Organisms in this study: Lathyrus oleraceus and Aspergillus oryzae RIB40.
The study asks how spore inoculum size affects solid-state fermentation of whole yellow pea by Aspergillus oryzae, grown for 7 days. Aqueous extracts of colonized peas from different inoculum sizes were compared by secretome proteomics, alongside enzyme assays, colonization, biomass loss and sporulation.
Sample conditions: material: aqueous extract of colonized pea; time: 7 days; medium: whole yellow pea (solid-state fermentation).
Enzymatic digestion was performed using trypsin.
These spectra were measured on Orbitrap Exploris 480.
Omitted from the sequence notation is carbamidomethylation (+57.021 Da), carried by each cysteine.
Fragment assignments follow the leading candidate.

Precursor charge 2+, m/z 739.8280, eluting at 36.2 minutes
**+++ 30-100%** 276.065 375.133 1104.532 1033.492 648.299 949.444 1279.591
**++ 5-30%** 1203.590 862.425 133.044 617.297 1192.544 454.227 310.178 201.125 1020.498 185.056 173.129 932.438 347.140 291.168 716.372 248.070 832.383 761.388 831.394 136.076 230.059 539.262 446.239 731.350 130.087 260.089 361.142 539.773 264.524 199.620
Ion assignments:
| m/z | ion |
|---|---|
| 291.17 | y3 |
| 454.23 | y4 |
| 617.30 | y5 |
| 716.37 | y6 |
| 831.39 | y7 |
| 932.44 | y8 |
| 1033.49 | y9 |
| 1104.53 | y10 |
| 1203.59 | y11 |
| 276.07 | b2 |
| 375.13 | b3 |
| 130.09 | y1-NH3 |
| 133.04 | a1 |
| 248.07 | a2 |
| 347.14 | a3 |
| 136.08 | imm. Y |
Rank 1: CDVATTDVYYSGK
Estimated confidence: confident
Modifications: only the fixed ones | Molecular formula: C63H95N15O24S | Theoretical neutral mass: 1477.6395 Da | Cleavages seen: 9 of 12 | Organism: Aspergillus oryzae | Residues the ladder does not order: C1-D2, S11-K13
Looks chimeric with: VTSGDASTISDEAAR [z=2] - b2 201.13, y4 446.24, y6 648.30, y7 761.39, y10 1020.50, y12 1192.54, y13 1279.59